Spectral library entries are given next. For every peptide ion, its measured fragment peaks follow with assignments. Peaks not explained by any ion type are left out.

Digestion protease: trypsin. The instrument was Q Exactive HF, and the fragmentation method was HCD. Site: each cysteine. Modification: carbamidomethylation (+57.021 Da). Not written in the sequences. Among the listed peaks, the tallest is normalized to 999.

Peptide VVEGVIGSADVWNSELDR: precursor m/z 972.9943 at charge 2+
peak_mz=1617.7798 | I=136 | ion=y15
peak_mz=1462.7028 | I=619 | ion=y13+i
peak_mz=1461.6951 | I=602 | ion=y13
peak_mz=1348.6121 | I=999 | ion=y12
peak_mz=1291.5894 | I=308 | ion=y11
peak_mz=1205.5607 | I=186 | ion=y10+i
peak_mz=1204.5669 | I=175 | ion=y10
peak_mz=1133.5281 | I=277 | ion=y9
peak_mz=1018.5009 | I=269 | ion=y8
peak_mz=919.4273 | I=263 | ion=y7
peak_mz=733.3574 | I=64 | ion=y6
peak_mz=619.3120 | I=49 | ion=y5
peak_mz=484.2753 | I=160 | ion=b5
peak_mz=456.2820 | I=222 | ion=a5
peak_mz=385.2080 | I=453 | ion=b4
peak_mz=357.2148 | I=81 | ion=a4
peak_mz=331.1270 | I=42 | ion=int(NSE)
peak_mz=290.1462 | I=39 | ion=y2
peak_mz=286.1394 | I=372 | ion=int(VEG)
peak_mz=229.1185 | I=57 | ion=int(VE)
peak_mz=216.0966 | I=31 | ion=int(GSA)
peak_mz=201.1237 | I=42 | ion=int(VE-28)
peak_mz=199.1444 | I=175 | ion=b2
peak_mz=187.0721 | I=49 | ion=int(EG)
peak_mz=175.1186 | I=270 | ion=y1
peak_mz=171.1495 | I=230 | ion=a2
peak_mz=171.1132 | I=28 | ion=int(IG)
peak_mz=159.0913 | I=49 | ion=immonium W
peak_mz=159.0773 | I=29 | ion=int(SA)
peak_mz=158.0921 | I=37 | ion=y1-17
Match probability: 90%